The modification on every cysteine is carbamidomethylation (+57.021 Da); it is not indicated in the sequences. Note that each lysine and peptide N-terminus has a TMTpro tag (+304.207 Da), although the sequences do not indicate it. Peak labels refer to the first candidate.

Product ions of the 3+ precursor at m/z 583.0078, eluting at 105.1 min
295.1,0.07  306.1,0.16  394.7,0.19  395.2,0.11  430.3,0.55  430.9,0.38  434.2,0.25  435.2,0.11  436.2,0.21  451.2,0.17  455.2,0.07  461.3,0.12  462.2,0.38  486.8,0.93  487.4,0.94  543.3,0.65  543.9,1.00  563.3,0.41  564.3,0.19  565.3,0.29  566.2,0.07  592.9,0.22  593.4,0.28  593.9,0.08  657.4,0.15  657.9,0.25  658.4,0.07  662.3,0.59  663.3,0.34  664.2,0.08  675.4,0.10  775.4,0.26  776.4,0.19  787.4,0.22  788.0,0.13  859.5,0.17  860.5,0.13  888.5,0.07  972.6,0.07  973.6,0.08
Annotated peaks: {"y2 +MR": 306.1, "y3 +Q": 434.2, "y4 +E": 563.3, "y5 +V": 662.3, "y6 +L": 775.4, "y7 +I": 888.5, "b4": 675.4, "b5^2 +L": 394.7, "b6 +A": 859.5, "b6^2": 430.3, "b7 +I": 972.6, "b7^2": 486.8, "b8^2 +L": 543.3, "b9^2 +V": 592.9, "b10^2 +E": 657.9, "b12^2 +QM": 787.4, "y7-NH3^2 or y7-H2O^2": 436.2, "y4 M+1": 564.3, "y5 M+1": 663.3}
Proposed peptide: GELALAILVEQMR 99%
Molecular formula: C71[13C]7H136N18[15N]2O22S; Precursor mass error: -1.1 ppm; Intensity explained: 54%; Measured neutral mass: 1746.002 Da; Order not shown by the fragments: G1-A4

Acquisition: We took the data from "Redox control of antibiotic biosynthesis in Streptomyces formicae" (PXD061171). The material is from Streptomyces formicae. The sample: material: whole-cell biomass; medium: SFM agar; time: 5 days growth. Proteolysis: trypsin. The measurements used Orbitrap Eclipse as the mass spectrometer and CID for fragmentation. Low-resolution MS/MS; allow 0.5 m/z on fragment masses.